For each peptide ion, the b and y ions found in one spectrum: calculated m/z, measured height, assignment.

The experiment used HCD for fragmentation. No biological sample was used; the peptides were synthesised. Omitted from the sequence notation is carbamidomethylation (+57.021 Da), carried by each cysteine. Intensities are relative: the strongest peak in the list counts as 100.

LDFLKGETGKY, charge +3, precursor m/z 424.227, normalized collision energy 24
182.081 3 y1
229.118 19 b2
310.176 1 y2
367.198 2 y3
376.187 3 b3
391.706 5 y7 2+
448.248 10 y8 2+
468.245 3 y4
521.782 84 y9 2+
579.295 100 y10 2+
654.309 8 y6
782.404 6 y7
895.488 2 y8

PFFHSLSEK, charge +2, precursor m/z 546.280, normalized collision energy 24
147.113 18 y1
245.128 66 b2
276.155 4 y2
350.685 5 y6 2+
363.187 10 y3
392.197 17 b3
424.219 21 y7 2+
473.227 3 b8 2+
476.271 5 y4
497.753 38 y8 2+
529.256 8 b4
563.304 29 y5
616.288 5 b5
700.362 43 y6
729.372 5 b6
847.431 100 y7
945.446 19 b8
994.499 29 y8

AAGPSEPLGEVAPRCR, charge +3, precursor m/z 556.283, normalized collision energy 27
143.081 8 b2
175.119 1 y1
200.103 4 b3
379.708 2 y6 2+
472.740 4 y8 2+
513.230 1 b6
529.282 2 y9 2+
577.809 100 y10 2+
642.330 16 y11 2+
685.846 32 y12 2+
734.372 20 y13 2+
762.883 39 y14 2+
798.402 2 y15 2+

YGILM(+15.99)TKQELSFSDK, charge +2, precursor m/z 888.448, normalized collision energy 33
147.113 41 y1
221.092 50 b2
262.140 49 y2
334.176 100 b3
349.172 74 y3
447.260 12 b4
496.240 36 y4
540.773 3 b9 2+
541.280 4 y9 2+
583.272 69 y5
591.804 10 y10 2+
594.296 7 b5
597.315 2 b10 2+
665.321 22 y11 2+
696.356 37 y6
721.863 42 y12 2+
778.405 11 y13 2+
806.916 18 y14 2+
823.438 4 b7
825.399 38 y7
951.497 8 b8
953.457 47 y8
1080.539 10 b9
1081.552 45 y9
1182.600 68 y10
1193.623 9 b10
1280.656 4 b11
1329.635 22 y11
1442.720 8 y12

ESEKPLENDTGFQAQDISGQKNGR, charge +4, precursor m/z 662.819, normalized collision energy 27
175.119 1 y1
217.082 6 b2
232.140 4 y2
330.183 1 y6 2+
346.124 1 b3
346.183 7 y3
373.699 6 y7 2+
430.241 12 y8 2+
434.557 5 y12 3+
474.278 5 y4
483.580 11 y13 3+
487.754 13 y9 2+
502.587 1 y14 3+
521.738 3 b9 2+
536.269 6 y15 3+
551.784 28 y10 2+
572.262 6 b10 2+
587.302 100 y11 2+
600.773 2 b11 2+
602.337 2 y5
651.331 71 y12 2+
659.358 9 y6
684.356 3 b6
724.866 34 y13 2+
725.686 5 y20 3+
746.390 20 y7
753.376 93 y14 2+
768.384 3 y21 3+
803.900 28 y15 2+
811.398 3 y22 3+
813.399 4 b7
840.409 3 y23 3+
859.474 7 y8
861.414 8 y16 2+
918.435 6 y17 2+
927.442 2 b8
974.501 8 y9
1042.469 5 b9
1088.025 2 y20 2+
1102.560 4 y10
1143.516 1 b10
1173.597 4 y11
1200.538 4 b11
1347.606 1 b12

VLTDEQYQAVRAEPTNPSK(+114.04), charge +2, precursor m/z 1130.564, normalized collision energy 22
261.156 16 y1
348.188 2 y2
445.241 100 y3
559.283 16 y4
686.336 7 b6
757.384 90 y6
849.399 6 b7
851.929 3 y14 2+
886.427 10 y7
916.450 8 y15 2+
957.464 11 y8
973.964 7 y16 2+
977.457 8 b8
1000.490 4 b18 2+
1024.488 18 y17 2+
1048.495 8 b9
1113.565 39 y9
1147.563 16 b10
1212.633 7 y10
1283.670 12 y11
1303.664 8 b11
1374.701 9 b12
1411.729 8 y12
1503.744 58 b13
1574.792 6 y13
1701.844 4 b15
1702.851 5 y14
1815.887 22 b16

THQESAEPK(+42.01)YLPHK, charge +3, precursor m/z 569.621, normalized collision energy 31
147.113 9 y1
239.114 29 b2
284.172 12 y2
367.172 17 b3
381.224 56 y3
414.242 2 y6 2+
462.769 100 y7 2+
494.309 14 y4
496.215 12 b4
583.247 13 b5
654.284 29 b6
657.372 32 y5
783.327 49 b7
827.477 15 y6
924.530 60 y7
1050.485 5 b9
1053.573 2 y8
1213.548 2 b10

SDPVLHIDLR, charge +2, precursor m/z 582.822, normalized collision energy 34
175.119 11 y1
203.066 6 b2
288.203 100 y2
300.119 19 b3
327.190 14 y5 2+
383.732 17 y6 2+
399.187 11 b4
403.230 9 y3
433.266 5 y7 2+
481.793 47 y8 2+
512.271 4 b5
516.314 17 y4
539.306 3 y9 2+
649.330 3 b6
653.373 57 y5
762.414 1 b7
766.457 55 y6
865.525 14 y7
877.441 5 b8
962.578 16 y8

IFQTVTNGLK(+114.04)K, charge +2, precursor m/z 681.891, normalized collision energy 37
147.113 45 y1
261.160 35 b2
389.251 100 y2
502.335 26 y3
559.356 52 y4
673.399 40 y5
774.447 82 y6
873.515 31 y7
974.563 75 y8
1102.621 18 y9

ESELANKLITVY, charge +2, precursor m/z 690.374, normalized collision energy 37
182.081 100 y1
217.082 27 b2
281.150 34 y2
346.124 36 b3
459.209 11 b4
530.246 10 b5
644.289 12 b6
736.460 11 y6
772.384 17 b7
885.468 53 b8
998.552 16 b9
1099.599 7 b10